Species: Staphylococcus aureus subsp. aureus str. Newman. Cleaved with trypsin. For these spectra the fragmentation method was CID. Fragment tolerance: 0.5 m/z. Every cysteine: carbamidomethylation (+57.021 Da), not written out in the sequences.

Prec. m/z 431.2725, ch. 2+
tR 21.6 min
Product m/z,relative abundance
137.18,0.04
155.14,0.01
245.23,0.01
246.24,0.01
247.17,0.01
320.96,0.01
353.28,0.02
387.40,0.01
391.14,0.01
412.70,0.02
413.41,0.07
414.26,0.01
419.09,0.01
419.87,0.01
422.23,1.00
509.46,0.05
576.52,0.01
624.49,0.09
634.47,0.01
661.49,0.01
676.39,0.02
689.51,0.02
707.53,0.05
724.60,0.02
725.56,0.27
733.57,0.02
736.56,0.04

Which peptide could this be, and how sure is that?
- K[+8.0142]TDLQLK[+8.0142], 98%

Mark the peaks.
- 422.23: prec-H2O++
- 725.56: y(6)+
- 624.49: y(5)+
- 509.46: y(4)+
- 137.18: y(1)-H2O+

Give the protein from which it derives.
Uncharacterized protein (NWMN_1196, A0A0H3KG60), residues 65 to 71.

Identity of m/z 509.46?
At m/z 509.46: y(4)+, corresponding to the last 4 residues (LQLK), charge 1+.

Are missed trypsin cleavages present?
Missed sites: 0.

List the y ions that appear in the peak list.
y4, y5 and y6.